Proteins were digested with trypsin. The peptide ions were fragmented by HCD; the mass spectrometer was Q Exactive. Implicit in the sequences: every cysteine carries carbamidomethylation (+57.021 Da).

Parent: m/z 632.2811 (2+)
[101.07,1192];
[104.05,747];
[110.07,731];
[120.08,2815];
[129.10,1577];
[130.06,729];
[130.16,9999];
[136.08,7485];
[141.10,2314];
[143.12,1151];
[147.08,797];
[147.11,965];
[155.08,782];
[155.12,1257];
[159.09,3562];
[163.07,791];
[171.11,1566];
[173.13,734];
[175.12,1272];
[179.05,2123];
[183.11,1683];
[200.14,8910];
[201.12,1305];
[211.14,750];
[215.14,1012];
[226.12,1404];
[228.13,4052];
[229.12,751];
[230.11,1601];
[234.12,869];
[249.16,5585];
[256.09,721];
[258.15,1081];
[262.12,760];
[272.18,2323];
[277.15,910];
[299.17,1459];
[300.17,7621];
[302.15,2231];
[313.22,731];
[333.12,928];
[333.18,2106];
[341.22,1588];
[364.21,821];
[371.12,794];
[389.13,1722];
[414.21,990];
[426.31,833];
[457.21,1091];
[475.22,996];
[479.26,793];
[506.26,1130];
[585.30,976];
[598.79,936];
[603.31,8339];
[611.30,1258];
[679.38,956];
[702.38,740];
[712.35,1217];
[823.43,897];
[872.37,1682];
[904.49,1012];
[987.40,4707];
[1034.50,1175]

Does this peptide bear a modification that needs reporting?
No modification to report.

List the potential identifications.
YIDCTGMTFR, almost certain, 99%

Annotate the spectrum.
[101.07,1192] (unknown);
[104.05,747] (imm(M));
[110.07,731] (unknown);
[120.08,2815] (imm(F));
[129.10,1577] (unknown);
[130.06,729] (unknown);
[130.16,9999] (unknown);
[136.08,7485] (imm(Y));
[141.10,2314] (unknown);
[143.12,1151] (unknown);
[147.08,797] (unknown);
[147.11,965] (unknown);
[155.08,782] (unknown);
[155.12,1257] (unknown);
[159.09,3562] (unknown);
[163.07,791] (unknown);
[171.11,1566] (unknown);
[173.13,734] (unknown);
[175.12,1272] (y1);
[179.05,2123] (unknown);
[183.11,1683] (unknown);
[200.14,8910] (unknown);
[201.12,1305] (unknown);
[211.14,750] (unknown);
[215.14,1012] (unknown);
[226.12,1404] (unknown);
[228.13,4052] (unknown);
[229.12,751] (unknown);
[230.11,1601] (unknown);
[234.12,869] (unknown);
[249.16,5585] (a2);
[256.09,721] (unknown);
[258.15,1081] (unknown);
[262.12,760] (unknown);
[272.18,2323] (unknown);
[277.15,910] (b2);
[299.17,1459] (unknown);
[300.17,7621] (unknown);
[302.15,2231] (unknown);
[313.22,731] (unknown);
[333.12,928] (unknown);
[333.18,2106] (unknown);
[341.22,1588] (unknown);
[364.21,821] (unknown);
[371.12,794] (unknown);
[389.13,1722] (unknown);
[414.21,990] (unknown);
[426.31,833] (unknown);
[457.21,1091] (unknown);
[475.22,996] (unknown);
[479.26,793] (unknown);
[506.26,1130] (unknown);
[585.30,976] (unknown);
[598.79,936] (unknown);
[603.31,8339] (unknown);
[611.30,1258] (y5);
[679.38,956] (unknown);
[702.38,740] (unknown);
[712.35,1217] (y6);
[823.43,897] (unknown);
[872.37,1682] (y7);
[904.49,1012] (unknown);
[987.40,4707] (y8);
[1034.50,1175] (unknown)
Probably mixed in: NIANM[Oxidation]VPPFDK, charge 2, m/z 631.32; its peaks: y1 147.11, b2 228.13, b3 299.17, y4 506.26, y5 603.31, y6 702.38, y9 1034.50